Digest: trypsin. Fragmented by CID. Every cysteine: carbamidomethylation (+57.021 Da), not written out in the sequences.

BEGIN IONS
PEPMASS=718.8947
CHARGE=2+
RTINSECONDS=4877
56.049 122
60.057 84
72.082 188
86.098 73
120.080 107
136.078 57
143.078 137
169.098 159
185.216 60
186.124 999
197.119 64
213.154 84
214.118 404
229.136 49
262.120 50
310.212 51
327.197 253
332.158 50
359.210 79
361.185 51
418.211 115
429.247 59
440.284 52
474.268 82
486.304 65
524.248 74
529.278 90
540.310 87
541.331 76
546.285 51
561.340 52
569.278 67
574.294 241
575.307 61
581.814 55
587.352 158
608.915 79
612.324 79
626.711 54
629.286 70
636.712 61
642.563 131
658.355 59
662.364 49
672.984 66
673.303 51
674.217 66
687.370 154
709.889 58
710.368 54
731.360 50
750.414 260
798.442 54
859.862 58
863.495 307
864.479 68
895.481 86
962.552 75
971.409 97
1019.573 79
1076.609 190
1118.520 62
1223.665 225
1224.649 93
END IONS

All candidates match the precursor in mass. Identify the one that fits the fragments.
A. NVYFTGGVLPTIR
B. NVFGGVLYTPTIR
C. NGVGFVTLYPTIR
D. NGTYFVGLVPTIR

B: NVFGGVLYTPTIR.

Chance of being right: 99%
Ions assigned:
y4: 486.304
y5: 587.352
y6: 750.414
y7: 863.495
y8: 962.552
y9: 1019.573
y10: 1076.609
y11: 1223.665
b2: 214.118
b3: 361.185
b4: 418.211
b6: 574.294
b7: 687.370
a2: 186.124
precursor-H2O²⁺: 709.889
internal FGG: 262.120
immonium V: 72.082
immonium L/I: 86.098
immonium F: 120.080
immonium Y: 136.078